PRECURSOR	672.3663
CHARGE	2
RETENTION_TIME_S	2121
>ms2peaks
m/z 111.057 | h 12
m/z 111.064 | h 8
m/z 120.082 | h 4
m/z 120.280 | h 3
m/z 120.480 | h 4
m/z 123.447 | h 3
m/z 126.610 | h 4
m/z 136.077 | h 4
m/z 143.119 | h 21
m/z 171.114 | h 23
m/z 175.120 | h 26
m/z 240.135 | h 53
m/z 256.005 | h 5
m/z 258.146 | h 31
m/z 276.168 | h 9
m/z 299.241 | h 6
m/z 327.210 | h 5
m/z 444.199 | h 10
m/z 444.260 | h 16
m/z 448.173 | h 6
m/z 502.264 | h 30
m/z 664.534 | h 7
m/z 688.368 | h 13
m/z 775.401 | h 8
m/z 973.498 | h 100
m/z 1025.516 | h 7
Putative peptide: AVSLPTSSVPETR (secure, 99%)
PTMs: none | Precursor error: +6.5 ppm | Matched intensity: 75% | Residues whose order the peaks leave open: A1-V2, P5-T6, S8-V9, P10-E11
Ions assigned:
ion	m/z
a2+	143.119
b2+	171.114
y1+	175.120
b3-H2O+	240.135
b3+	258.146
y2+	276.168
y4+	502.264
y6+	688.368
y7+	775.401
y9+	973.498

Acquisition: This sample is of Homo sapiens origin. Fragmentation: HCD.